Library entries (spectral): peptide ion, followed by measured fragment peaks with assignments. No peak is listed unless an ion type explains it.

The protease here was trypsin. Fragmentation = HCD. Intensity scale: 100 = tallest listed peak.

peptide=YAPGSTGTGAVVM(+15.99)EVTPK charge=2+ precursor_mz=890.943
'129.102': 7.8 (y1-H2O)
'136.075': 8.1 (immonium Y)
'147.113': 5.6 (y1)
'155.081': 7.3 (int. PG)
'201.122': 2.2 (int. VT)
'207.112': 7.1 (a2)
'224.103': 2.8 (int. PGS-H2O)
'226.118': 1.4 (int. APG)
'226.154': 4.9 (y2-H2O)
'230.114': 1.5 (int. TGA)
'235.107': 3.9 (b2)
'242.112': 8.7 (int. PGS)
'244.165': 29.2 (y2)
'343.162': 3.6 (int. PGST)
'345.212': 12.8 (y3)
'444.280': 2.7 (y4)
'573.325': 2.8 (y5)
'656.364': 1.5 (y6-CH4SO)
'720.360': 5.6 (y6)
'741.892': 35.6 (y16-CH4SO++)
'755.430': 1.7 (y7-CH4SO)
'764.887': 23.7 (y16-H2O++)
'773.890': 100.0 (y16++)
'800.415': 1.4 (y17-H2O++)
'809.406': 7.0 (y17++)
'819.427': 9.5 (y7)
'854.490': 3.0 (y8-CH4SO)
'918.497': 8.1 (y8)
'989.533': 4.0 (y9)
'1046.553': 14.3 (y10)
'1083.600': 1.7 (y11-CH4SO)
'1147.592': 7.1 (y11)
'1204.615': 13.6 (y12)
'1305.670': 7.5 (y13)
'1392.704': 3.7 (y14)
'1449.717': 5.2 (y15)
'1546.769': 4.6 (y16)
Chance of being right: 99%

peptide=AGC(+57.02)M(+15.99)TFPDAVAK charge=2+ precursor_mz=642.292
'120.081': 33.8 (immonium F)
'129.066': 7.3 (b2)
'129.102': 22.5 (y1-H2O)
'130.086': 14.7 (y1-NH3)
'133.043': 50.6 (immonium C(cam))
'147.112': 30.2 (y1)
'200.140': 6.0 (y2-H2O)
'201.123': 8.3 (y2-NH3)
'218.059': 5.0 (int. GC(+57.02))
'218.149': 41.3 (y2)
'219.150': 4.1 (y2 M+1)
'284.124': 8.4 (int. PDA)
'289.095': 43.5 (b3)
'308.073': 7.2 (int. C(+57.02)M(+15.99))
'317.218': 7.8 (y3)
'383.192': 14.6 (int. PDAV)
'388.255': 24.3 (y4)
'454.230': 7.3 (int. PDAVA)
'519.168': 5.4 (b5-H2O)
'569.259': 7.8 (y10-H2O++)
'578.259': 18.1 (y10++)
'600.332': 100.0 (y6)
'666.231': 7.8 (b6-H2O)
'747.408': 50.2 (y7)
'830.432': 6.4 (y8-H2O)
'848.450': 57.7 (y8)
'931.490': 23.5 (y9-CH4SO)
'977.474': 7.0 (y9-H2O)
'995.479': 23.6 (y9)
Chance of being right: 99%

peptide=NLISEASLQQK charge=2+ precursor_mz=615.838
'129.102': 29.5 (y1-H2O)
'130.086': 8.8 (y1-NH3)
'147.112': 16.7 (y1)
'173.092': 3.2 (int. EA-CO)
'173.128': 7.9 (int. IS-CO)
'183.112': 18.3 (int. IS-H2O)
'199.179': 5.9 (int. LI-CO)
'200.139': 100.0 (a2)
'201.086': 3.1 (int. EA)
'201.122': 13.1 (int. IS)
'217.081': 3.1 (int. SE)
'227.174': 1.9 (int. LI)
'228.134': 60.3 (b2)
'242.147': 2.9 (int. LQ)
'257.125': 2.2 (int. QQ)
'257.161': 5.5 (y2-H2O)
'258.143': 6.7 (y2-NH3)
'275.171': 7.4 (y2)
'323.207': 4.9 (b3-H2O)
'324.190': 5.3 (b3-NH3)
'341.217': 33.1 (b3)
'385.218': 7.9 (y3-H2O)
'386.201': 8.3 (y3-NH3)
'403.230': 6.0 (y3)
'516.312': 5.9 (y4)
'674.381': 21.3 (y6)
'785.412': 2.9 (y7-H2O)
'786.398': 6.4 (y7-NH3)
'803.422': 23.1 (y7)
'872.438': 2.6 (y8-H2O)
'873.436': 6.9 (y8-NH3)
'890.455': 94.2 (y8)
'1003.538': 50.3 (y9)
Chance of being right: 99%

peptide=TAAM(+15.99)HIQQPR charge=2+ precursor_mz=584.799
'145.097': 20.8 (a2)
'173.092': 30.2 (b2)
'175.119': 6.9 (y1)
'219.079': 2.8 (int. AM(+15.99))
'223.156': 1.8 (int. HI-CO)
'226.119': 2.9 (b3-H2O)
'244.129': 27.1 (b3)
'251.150': 2.5 (int. HI)
'255.145': 9.9 (y2-NH3)
'257.105': 1.7 (int. M(+15.99)H-CO)
'272.172': 32.1 (y2)
'285.100': 1.9 (int. M(+15.99)H)
'327.166': 3.1 (b4-CH4SO)
'373.153': 2.1 (b4-H2O)
'389.720': 38.5 (y6++)
'391.165': 6.6 (b4)
'400.231': 15.4 (y3)
'431.238': 21.3 (y7-CH4SO++)
'463.237': 18.2 (y7++)
'464.226': 7.8 (b5-CH4SO)
'466.757': 38.1 (y8-CH4SO++)
'498.755': 28.5 (y8++)
'500.229': 8.4 (a5)
'502.276': 12.4 (y9-CH4SO++)
'511.262': 3.3 (y4-NH3)
'528.222': 7.4 (b5)
'528.294': 54.7 (y4)
'534.276': 11.6 (y9++)
'552.799': 100.0 (precursor-CH4SO++)
'575.793': 6.7 (precursor-H2O++)
'641.380': 51.7 (y5)
'705.369': 2.2 (b7-CH4SO)
'761.404': 2.2 (y6-NH3)
'769.363': 6.4 (b7)
'778.432': 64.7 (y6)
'833.432': 6.0 (b8-CH4SO)
'861.468': 16.8 (y7-CH4SO)
'897.435': 3.3 (b8)
'925.474': 8.7 (y7)
'932.509': 16.1 (y8-CH4SO)
'996.498': 9.5 (y8)
Chance of being right: 99%